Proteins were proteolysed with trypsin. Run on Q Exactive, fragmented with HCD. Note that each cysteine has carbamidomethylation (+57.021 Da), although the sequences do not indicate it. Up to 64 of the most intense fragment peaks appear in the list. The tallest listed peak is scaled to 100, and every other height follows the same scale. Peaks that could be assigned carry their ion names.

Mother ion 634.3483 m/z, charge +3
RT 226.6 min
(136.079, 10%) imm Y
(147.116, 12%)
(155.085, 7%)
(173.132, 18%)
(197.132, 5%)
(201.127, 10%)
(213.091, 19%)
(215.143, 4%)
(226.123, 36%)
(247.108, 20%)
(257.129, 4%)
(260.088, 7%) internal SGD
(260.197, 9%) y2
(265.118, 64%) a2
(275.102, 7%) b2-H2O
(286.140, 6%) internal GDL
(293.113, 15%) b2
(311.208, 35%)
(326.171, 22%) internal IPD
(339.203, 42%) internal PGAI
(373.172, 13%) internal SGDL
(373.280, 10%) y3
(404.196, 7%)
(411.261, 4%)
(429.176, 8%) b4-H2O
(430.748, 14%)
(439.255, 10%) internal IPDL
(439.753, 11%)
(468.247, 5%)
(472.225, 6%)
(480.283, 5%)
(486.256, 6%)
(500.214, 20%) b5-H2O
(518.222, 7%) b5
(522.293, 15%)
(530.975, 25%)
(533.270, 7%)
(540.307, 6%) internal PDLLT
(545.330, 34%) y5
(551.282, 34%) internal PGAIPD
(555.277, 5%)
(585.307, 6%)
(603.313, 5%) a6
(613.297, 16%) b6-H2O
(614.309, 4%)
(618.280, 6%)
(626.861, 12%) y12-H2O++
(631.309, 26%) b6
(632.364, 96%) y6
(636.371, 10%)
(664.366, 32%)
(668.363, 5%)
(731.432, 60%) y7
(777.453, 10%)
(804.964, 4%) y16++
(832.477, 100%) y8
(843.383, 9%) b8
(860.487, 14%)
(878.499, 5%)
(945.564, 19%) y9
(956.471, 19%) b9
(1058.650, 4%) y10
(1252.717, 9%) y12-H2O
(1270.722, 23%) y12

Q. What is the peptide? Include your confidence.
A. EYPGAIPDLLTVSGDLIK (0.99)

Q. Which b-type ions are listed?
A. b2, b5, b6, b8 and b9.

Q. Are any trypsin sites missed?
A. None present.

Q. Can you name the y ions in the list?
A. y2, y3, y5, y6, y7, y8, y9, y10, y12 and y16.